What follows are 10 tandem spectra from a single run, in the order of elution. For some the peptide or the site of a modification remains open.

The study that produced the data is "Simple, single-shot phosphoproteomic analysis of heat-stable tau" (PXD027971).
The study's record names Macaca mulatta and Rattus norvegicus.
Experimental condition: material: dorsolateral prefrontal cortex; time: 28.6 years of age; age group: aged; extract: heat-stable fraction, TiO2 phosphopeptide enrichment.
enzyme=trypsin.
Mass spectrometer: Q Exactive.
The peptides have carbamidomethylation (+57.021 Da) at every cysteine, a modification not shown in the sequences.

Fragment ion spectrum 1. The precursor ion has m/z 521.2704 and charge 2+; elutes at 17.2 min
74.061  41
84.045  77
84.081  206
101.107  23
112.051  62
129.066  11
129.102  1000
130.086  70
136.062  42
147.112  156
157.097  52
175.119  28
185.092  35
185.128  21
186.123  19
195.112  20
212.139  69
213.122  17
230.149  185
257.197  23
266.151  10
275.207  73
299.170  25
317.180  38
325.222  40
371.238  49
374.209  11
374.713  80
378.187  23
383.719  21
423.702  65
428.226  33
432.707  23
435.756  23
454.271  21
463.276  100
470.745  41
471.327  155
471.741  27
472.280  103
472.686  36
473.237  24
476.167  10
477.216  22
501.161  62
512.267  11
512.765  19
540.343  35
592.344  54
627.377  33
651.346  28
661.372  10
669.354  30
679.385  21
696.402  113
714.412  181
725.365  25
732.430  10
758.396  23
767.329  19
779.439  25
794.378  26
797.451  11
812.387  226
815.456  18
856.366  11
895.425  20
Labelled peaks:
- y1, 147.112
- y2, 275.207
- y4, 471.327
- y7, 812.387
- y8²⁺, 470.745
- b2, 230.149
- b3, 317.180
- b7, 767.329
- b8, 895.425
- y1-H2O, 129.102
- y1-NH3, 130.086
- y2-H2O, 257.197
- y5-H3PO4, 540.343
- y6-H3PO4, 627.377
- y7-H3PO4, 714.412
- y7-H2O, 794.378
- b2-H2O, 212.139
- b2-NH3, 213.122
- b3-H2O, 299.170
- b5-H3PO4, 473.237
- b7-H3PO4, 669.354
- b8-H3PO4, 797.451
- a1, 74.061
- parent-H3PO4²⁺, 472.280
- parent-H2O²⁺, 512.267
- int PVK, 325.222
- imm K-NH3, 84.081
- imm K, 101.107
Possible identities:
1) TKSSS(ph)PVKK (fairly high)
Precursor mass error: -0.5 ppm

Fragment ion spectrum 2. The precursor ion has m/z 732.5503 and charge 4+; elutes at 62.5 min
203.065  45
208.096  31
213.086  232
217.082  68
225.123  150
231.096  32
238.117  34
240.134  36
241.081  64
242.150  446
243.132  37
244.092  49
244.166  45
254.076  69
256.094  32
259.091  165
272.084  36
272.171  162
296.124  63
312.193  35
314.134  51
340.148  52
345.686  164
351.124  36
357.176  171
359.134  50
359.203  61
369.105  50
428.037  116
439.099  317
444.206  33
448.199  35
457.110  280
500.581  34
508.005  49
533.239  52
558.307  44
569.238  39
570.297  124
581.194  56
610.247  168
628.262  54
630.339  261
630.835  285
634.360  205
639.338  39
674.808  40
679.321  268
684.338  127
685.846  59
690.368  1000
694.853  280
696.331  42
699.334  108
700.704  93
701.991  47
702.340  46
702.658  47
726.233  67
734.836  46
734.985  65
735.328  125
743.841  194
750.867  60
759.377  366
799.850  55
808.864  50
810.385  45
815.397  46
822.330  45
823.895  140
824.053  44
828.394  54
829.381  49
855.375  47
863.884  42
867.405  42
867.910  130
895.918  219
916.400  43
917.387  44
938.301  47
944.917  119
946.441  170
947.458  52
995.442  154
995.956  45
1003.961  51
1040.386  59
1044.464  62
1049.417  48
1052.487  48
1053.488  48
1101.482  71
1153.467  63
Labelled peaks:
- y2, 272.171
- y3, 359.203
- y6, 690.368
- y6²⁺, 345.686
- y12²⁺, 679.321
- y13²⁺, 743.841
- y16²⁺, 916.400
- y17²⁺, 944.917
- y18²⁺, 995.442
- y20²⁺, 1101.482
- b2, 242.150
- b3, 357.176
- b4, 444.206
- b6, 726.233
- y10-H3PO4²⁺, 558.307
- y12-H3PO4²⁺, 630.339
- y13-H3PO4²⁺, 694.853
- y13-H2O²⁺, 734.836
- y13-NH3²⁺, 735.328
- y14-NH3²⁺, 799.850
- y15-H3PO4²⁺, 823.895
- y15-H2O²⁺, 863.884
- y16-H3PO4²⁺, 867.405
- y17-H3PO4²⁺, 895.918
- y18-H3PO4²⁺, 946.441
- y19-H3PO4²⁺, 1003.961
- y20-H3PO4²⁺, 1052.487
- b2-NH3, 225.123
- b3-NH3, 340.148
- b6-H3PO4, 628.262
- int DS, 203.065
- int DP, 213.086
- int DT, 217.082
- int EE-CO, 231.096
- int EE-H2O, 241.081
- int QD, 244.092
- int EE, 259.091
- int PDT-H2O, 296.124
- int PDT, 314.134
- y12-H3PO4²⁺ M+1, 630.835
Possible identities:
1) LQDSS(ph)DPDTGSEEEGSS(ph)RLSPPHSPR (low)
2) LQDSS(ph)DPDTGSEEEGSSRLS(ph)PPHSPR (very low)
3) LQDS(ph)SDPDTGSEEEGSS(ph)RLSPPHSPR (very low)
4) LQDSS(ph)DPDTGSEEEGS(ph)SRLSPPHSPR (very low)
The site of the modification is ambiguous.

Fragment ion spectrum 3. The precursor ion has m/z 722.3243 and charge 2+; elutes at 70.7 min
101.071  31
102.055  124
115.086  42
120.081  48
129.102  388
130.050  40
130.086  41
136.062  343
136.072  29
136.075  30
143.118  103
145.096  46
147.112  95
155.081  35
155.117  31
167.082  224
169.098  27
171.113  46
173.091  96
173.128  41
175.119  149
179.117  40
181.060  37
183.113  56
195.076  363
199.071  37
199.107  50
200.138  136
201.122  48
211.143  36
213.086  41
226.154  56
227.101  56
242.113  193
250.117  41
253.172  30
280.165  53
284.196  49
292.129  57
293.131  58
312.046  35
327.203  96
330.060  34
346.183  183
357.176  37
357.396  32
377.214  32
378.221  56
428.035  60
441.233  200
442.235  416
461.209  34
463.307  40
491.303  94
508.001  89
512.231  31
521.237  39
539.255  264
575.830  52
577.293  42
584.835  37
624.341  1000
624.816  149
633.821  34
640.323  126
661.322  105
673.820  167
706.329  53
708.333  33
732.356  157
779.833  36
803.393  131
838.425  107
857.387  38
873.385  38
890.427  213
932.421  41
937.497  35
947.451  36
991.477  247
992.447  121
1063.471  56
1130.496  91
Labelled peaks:
- y1, 175.119
- y3, 346.183
- y4, 461.209
- y6, 661.322
- y7, 732.356
- y8, 803.393
- y9, 890.427
- y10, 991.477
- b2, 173.091
- b2-H2O, 155.081
- b3-H3PO4, 242.113
- a2, 145.096
Possible identities:
1) TAS(ph)LTSAASIDGNR (high)
Precursor mass error: -4.3 ppm

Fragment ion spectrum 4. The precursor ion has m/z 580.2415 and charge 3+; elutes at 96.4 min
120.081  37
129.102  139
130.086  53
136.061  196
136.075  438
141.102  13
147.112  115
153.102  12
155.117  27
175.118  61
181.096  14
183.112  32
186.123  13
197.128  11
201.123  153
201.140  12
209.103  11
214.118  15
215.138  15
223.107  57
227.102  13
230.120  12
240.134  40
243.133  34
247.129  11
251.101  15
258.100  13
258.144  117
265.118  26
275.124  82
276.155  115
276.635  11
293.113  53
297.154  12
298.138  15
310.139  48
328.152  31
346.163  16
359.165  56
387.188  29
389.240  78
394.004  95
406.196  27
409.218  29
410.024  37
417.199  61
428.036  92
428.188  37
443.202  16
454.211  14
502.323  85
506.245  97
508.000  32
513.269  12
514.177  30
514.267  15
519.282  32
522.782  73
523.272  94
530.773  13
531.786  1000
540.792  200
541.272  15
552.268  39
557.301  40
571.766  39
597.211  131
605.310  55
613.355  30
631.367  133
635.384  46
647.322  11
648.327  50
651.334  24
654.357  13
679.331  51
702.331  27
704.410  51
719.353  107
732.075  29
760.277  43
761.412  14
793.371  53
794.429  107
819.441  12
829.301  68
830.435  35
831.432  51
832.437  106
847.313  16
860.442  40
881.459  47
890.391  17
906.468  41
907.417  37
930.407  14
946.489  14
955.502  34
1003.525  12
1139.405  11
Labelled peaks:
- y1, 147.112
- y2, 276.155
- y3, 389.240
- y4, 502.323
- y5, 631.367
- y6, 794.429
- y7, 881.459
- y1-H2O, 129.102
- y1-NH3, 130.086
- y2-H2O, 258.144
- y5-H2O, 613.355
- y9-NH3²⁺, 571.766
- b2-H3PO4, 181.096
- b3-H3PO4, 310.139
- b6-H3PO4, 597.211
- b7-H3PO4, 760.277
- b8-H3PO4, 847.313
- b10-H3PO4, 1139.405
- int YEI, 406.196
- int PEDGD, 514.177
- int YEII, 519.282
- imm Y, 136.075
Possible identities:
1) T(ph)PEDGDYSYEIIEK (high)
Precursor mass error: +0.2 ppm

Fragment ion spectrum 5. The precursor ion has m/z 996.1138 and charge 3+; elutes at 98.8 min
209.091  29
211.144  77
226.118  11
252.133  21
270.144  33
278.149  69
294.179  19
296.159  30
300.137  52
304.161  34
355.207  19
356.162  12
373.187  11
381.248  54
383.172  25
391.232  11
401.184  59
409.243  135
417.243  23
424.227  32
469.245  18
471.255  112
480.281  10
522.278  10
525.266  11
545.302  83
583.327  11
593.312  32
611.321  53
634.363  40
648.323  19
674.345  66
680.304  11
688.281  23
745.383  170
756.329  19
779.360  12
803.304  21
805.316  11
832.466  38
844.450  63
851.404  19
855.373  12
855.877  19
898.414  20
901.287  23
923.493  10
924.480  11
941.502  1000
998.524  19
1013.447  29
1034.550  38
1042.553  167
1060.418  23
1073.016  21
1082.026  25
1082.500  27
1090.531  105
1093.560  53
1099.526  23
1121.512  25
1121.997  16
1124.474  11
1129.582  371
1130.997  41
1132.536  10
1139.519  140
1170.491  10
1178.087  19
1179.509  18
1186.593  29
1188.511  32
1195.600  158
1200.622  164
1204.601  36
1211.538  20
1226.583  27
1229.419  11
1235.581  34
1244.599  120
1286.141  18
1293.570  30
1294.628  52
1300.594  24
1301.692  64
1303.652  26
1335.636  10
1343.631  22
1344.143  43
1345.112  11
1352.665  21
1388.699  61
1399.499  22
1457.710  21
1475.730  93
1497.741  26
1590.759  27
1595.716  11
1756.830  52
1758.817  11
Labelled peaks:
- y2, 304.161
- y3, 417.243
- y4, 545.302
- y5, 674.345
- y6, 745.383
- y7, 844.450
- y8, 941.502
- y8²⁺, 471.255
- y9, 1042.553
- y10, 1129.582
- y11, 1200.622
- y13, 1388.699
- y14, 1475.730
- y15, 1590.759
- y21²⁺, 1188.511
- y23²⁺, 1293.570
- b3, 300.137
- b4, 401.184
- b6, 611.321
- y8-H2O, 923.493
- y8-NH3, 924.480
- y14-H2O, 1457.710
- y17-H3PO4, 1756.830
- y21-H3PO4²⁺, 1139.519
- y21-H2O²⁺, 1179.509
- y25-H3PO4²⁺, 1343.631
- b4-H2O, 383.172
- b6-H2O, 593.312
- b10-H3PO4, 1034.550
- a4, 373.187
- a6, 583.327
- int PI, 211.144
- int APT-H2O, 252.133
- int APT, 270.144
- int PTP-H2O, 278.149
- int PTP, 296.159
- int PTR, 355.207
- int PTPI, 409.243
- int PVAEQ, 525.266
- y25-H3PO4²⁺ M+1, 1344.143
Possible identities:
1) MAPTPIPTRS(ph)PS(ph)DSSTASTPVAEQIER (medium)
2) MAPTPIPT(ph)RSPS(ph)DSSTASTPVAEQIER (very low)
3) MAPTPIPT(ph)RS(ph)PSDSSTASTPVAEQIER (very low)
The site of the modification is ambiguous.

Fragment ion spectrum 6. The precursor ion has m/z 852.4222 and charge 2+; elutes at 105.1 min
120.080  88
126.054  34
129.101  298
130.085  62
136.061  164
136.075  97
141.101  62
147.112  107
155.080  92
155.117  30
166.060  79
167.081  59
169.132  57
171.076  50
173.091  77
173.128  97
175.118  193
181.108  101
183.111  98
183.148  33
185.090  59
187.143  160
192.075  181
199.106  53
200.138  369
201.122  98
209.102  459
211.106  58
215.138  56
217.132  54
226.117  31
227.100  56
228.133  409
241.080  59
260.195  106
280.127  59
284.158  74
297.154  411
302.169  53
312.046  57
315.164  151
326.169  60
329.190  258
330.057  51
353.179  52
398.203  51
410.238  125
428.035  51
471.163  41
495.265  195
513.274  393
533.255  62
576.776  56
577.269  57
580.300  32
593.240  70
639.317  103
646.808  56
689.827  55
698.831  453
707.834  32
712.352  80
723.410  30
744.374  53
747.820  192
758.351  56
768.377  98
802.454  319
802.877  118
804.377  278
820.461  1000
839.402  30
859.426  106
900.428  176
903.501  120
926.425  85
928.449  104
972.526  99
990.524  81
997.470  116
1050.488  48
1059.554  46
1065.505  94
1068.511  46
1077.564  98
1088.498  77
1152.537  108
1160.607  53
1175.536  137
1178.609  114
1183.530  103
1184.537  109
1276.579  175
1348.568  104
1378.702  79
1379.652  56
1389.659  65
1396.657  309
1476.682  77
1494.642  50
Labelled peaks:
- y1, 175.118
- y3, 329.190
- y5, 513.274
- y7, 723.410
- y8, 820.461
- y10, 1088.498
- y11, 1175.536
- y12, 1276.579
- y13, 1389.659
- b2, 228.133
- b3, 315.164
- y5-H2O, 495.265
- y8-H2O, 802.454
- y9-H3PO4, 903.501
- y10-H3PO4, 990.524
- y11-H3PO4, 1077.564
- y12-H3PO4, 1178.609
- b2-NH3, 211.106
- b3-H2O, 297.154
- b4-H2O, 410.238
- a2, 200.138
- int SLT-H2O, 284.158
- int SLT, 302.169
Possible identities:
1) NLSLTSST(ph)PPLPSPGR (fairly high)
2) NLSLTSSTPPLPS(ph)PGR (very low)
3) NLSLTSS(ph)TPPLPSPGR (very low)
The site of the modification is ambiguous.
Precursor mass error: +0.4 ppm

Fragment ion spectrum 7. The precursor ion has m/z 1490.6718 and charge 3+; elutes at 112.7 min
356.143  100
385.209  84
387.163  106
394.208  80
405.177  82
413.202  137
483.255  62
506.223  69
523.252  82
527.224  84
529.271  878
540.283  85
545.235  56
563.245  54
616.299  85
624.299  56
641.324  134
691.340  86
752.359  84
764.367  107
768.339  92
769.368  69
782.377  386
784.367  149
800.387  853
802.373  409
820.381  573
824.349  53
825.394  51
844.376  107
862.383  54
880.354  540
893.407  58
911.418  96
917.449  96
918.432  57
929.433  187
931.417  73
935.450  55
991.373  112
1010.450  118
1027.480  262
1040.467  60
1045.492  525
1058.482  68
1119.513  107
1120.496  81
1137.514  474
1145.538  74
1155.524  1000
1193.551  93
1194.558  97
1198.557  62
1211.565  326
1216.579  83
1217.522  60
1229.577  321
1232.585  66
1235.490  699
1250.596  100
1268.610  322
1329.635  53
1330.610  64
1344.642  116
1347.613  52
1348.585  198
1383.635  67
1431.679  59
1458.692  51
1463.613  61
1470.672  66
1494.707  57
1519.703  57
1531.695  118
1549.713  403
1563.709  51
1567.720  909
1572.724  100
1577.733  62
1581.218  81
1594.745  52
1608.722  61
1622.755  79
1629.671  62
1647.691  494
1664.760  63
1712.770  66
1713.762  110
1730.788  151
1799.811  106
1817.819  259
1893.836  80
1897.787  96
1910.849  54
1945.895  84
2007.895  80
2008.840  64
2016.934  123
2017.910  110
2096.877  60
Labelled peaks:
- y4, 529.271
- y5, 616.299
- y7, 800.387
- y8, 929.433
- y9, 1058.482
- y10, 1155.524
- y11, 1268.610
- y12, 1383.635
- y13, 1470.672
- y14, 1567.720
- y14²⁺, 784.367
- y15, 1730.788
- y16, 1817.819
- y17, 1945.895
- y18, 2016.934
- b3, 405.177
- b4, 506.223
- b5, 563.245
- b6, 691.340
- b7, 820.381
- b9, 1045.492
- b9²⁺, 523.252
- b11, 1229.577
- b14, 1494.707
- y7-H2O, 782.377
- y8-H2O, 911.418
- y9-H2O, 1040.467
- y10-H2O, 1137.514
- y11-H2O, 1250.596
- y14-H2O, 1549.713
- y15-H2O, 1712.770
- y15-NH3, 1713.762
- y16-H2O, 1799.811
- b3-H2O, 387.163
- b5-H2O, 545.235
- b7-H2O, 802.373
- b9-H2O, 1027.480
- b11-H2O, 1211.565
- int PEE, 356.143
- int PPAQ, 394.208
- int PSDL, 413.202
- int KEPQ, 483.255
Possible identities:
1) EFQTGKEPQPSPPAQET(ph)GYSTLAQSYPSDLPEEPSSPQER (low)
2) EFQTGKEPQPSPPAQETGYS(ph)TLAQSYPSDLPEEPSSPQER (very low)
3) EFQTGKEPQPSPPAQETGYST(ph)LAQSYPSDLPEEPSSPQER (very low)
4) EFQTGKEPQPS(ph)PPAQETGYSTLAQSYPSDLPEEPSSPQER (very low)
The site of the modification is ambiguous.

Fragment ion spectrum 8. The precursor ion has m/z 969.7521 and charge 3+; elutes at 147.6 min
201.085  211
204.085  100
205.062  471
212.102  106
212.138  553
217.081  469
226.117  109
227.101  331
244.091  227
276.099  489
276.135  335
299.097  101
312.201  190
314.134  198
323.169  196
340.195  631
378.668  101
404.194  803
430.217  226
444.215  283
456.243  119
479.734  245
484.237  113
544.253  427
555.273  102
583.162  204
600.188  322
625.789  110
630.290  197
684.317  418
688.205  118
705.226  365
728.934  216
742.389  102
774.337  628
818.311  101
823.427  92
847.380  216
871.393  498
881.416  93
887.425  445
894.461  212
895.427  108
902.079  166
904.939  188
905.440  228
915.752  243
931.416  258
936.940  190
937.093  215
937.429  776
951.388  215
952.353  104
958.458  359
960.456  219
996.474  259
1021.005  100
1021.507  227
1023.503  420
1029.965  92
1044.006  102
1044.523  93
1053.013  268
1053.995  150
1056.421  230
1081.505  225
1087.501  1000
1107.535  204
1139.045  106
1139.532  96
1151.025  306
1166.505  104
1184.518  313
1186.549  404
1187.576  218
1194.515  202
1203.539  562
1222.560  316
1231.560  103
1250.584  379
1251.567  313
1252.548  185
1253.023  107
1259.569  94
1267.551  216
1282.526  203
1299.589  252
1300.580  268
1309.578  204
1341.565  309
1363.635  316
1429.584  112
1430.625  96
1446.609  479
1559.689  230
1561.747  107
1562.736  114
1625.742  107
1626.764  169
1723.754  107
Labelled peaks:
- b2, 276.135
- b4, 404.194
- b6, 630.290
- b8, 774.337
- b9, 887.425
- b9²⁺, 444.215
- b10, 958.458
- b10²⁺, 479.734
- b11, 1087.501
- b11²⁺, 544.253
- b12, 1250.584
- b12²⁺, 625.789
- b13, 1363.635
- b15, 1625.742
- b18²⁺, 996.474
- b19²⁺, 1053.013
- b21²⁺, 1139.045
- b22²⁺, 1222.560
- y2-H2O, 217.081
- y7-H3PO4, 705.226
- y8-H3PO4, 818.311
- y10-H3PO4, 1056.421
- y11-H3PO4, 1184.518
- y13-H3PO4, 1446.609
- y14-H3PO4, 1559.689
- y22-H3PO4²⁺, 1203.539
- y24-H3PO4²⁺, 1267.551
- b2-CH4SO, 212.138
- b4-CH4SO, 340.195
- b8-H2O²⁺, 378.668
- b9-CH4SO, 823.427
- b10-CH4SO, 894.461
- b11-CH4SO, 1023.503
- b15-CH4SO, 1561.747
- b17-H2O²⁺, 936.940
- b17-NH3²⁺, 937.429
- b19-H2O²⁺, 1044.006
- parent-H3PO4³⁺, 937.093
- int AE, 201.085
- int M(ox)G, 205.062
- int GAP, 226.117
- int PE, 227.101
- int NE, 244.091
- int M(ox)GA, 276.099
- int PES, 314.134
- int PESGL, 484.237
- int PESGLA, 555.273
- b15-CH4SO M+1, 1562.736
Possible identities:
1) KM(ox)GAPESGLAEYLFDKHTLGDS(ph)DNES (fairly high)
2) KM(ox)GAPESGLAEYLFDKHTLGDSDNES(ph) (very low)
The site of the modification is ambiguous.
Precursor mass error: +0.9 ppm

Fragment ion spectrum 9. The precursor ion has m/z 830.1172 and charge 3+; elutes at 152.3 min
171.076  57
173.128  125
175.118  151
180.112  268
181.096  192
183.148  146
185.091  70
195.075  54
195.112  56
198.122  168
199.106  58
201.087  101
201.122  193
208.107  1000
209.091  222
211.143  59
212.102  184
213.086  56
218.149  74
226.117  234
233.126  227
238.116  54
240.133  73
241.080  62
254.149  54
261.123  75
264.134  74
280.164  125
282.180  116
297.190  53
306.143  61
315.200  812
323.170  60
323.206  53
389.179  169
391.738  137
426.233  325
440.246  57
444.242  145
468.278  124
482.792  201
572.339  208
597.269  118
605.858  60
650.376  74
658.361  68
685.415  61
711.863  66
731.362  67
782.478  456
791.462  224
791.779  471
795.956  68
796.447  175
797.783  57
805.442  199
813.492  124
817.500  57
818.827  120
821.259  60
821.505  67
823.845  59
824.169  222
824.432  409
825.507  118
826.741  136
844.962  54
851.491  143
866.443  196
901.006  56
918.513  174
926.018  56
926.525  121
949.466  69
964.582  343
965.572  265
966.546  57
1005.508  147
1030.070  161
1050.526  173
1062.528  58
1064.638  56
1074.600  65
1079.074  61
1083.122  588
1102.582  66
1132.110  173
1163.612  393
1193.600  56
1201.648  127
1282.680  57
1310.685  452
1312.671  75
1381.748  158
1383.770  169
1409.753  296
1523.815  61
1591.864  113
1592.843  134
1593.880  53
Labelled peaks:
- y2, 218.149
- y3, 315.200
- y4, 444.242
- y5, 572.339
- y6, 685.415
- y7, 782.478
- y7²⁺, 391.738
- y8, 949.466
- y19²⁺, 1132.110
- b2, 226.117
- b3, 323.170
- y2-NH3, 201.122
- y3-H2O, 297.190
- y4-H2O, 426.233
- y8-H3PO4, 851.491
- y9-H3PO4, 964.582
- y9-H3PO4²⁺, 482.792
- y11-H3PO4²⁺, 605.858
- y19-H3PO4²⁺, 1083.122
- b2-H2O, 208.107
- b2-NH3, 209.091
- b3-NH3, 306.143
- b5-NH3, 597.269
- b7-NH3, 866.443
- b9-NH3, 1050.526
- b10-NH3, 1163.612
- b11-NH3, 1310.685
- b12-NH3, 1409.753
- a2, 198.122
- parent-NH3³⁺, 824.432
- int PI-CO, 183.148
- int PS, 185.091
- int PP, 195.112
- int PI, 211.143
- int PY-CO, 233.126
- int PY, 261.123
- int PYQ, 389.179
- int PIKE, 468.278
- int PYQLR, 658.361
Possible identities:
1) QPPYQLRPSLFVLS(ph)PIKEPAK (high)
Precursor mass error: +0.3 ppm

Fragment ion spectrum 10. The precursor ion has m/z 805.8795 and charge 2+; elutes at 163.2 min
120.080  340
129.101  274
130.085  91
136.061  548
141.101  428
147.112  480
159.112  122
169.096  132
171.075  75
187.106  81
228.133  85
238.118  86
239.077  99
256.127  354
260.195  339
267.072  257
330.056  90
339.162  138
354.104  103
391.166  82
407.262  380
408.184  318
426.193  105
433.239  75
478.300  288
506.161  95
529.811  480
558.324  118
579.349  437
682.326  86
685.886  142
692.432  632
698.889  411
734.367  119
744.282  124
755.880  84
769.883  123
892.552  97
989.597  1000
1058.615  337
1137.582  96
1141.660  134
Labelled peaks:
- y1, 147.112
- y2, 260.195
- y3, 407.262
- y4, 478.300
- y5, 579.349
- y6, 692.432
- y8, 892.552
- y9, 989.597
- b2, 267.072
- b3, 354.104
- y1-H2O, 129.101
- y1-NH3, 130.085
- y10-H3PO4, 1058.615
- y10-H3PO4²⁺, 529.811
- b2-H3PO4, 169.096
- b3-H3PO4, 256.127
- a2, 239.077
- int VS-CO, 159.112
- int VS, 187.106
- int LTAF, 433.239
- imm F, 120.080
Possible identities:
1) S(ph)VSTS(ph)PSILTAFLK (fairly high)
2) SVS(ph)TS(ph)PSILTAFLK (very low)
The site of the modification is ambiguous.
Precursor mass error: +2.4 ppm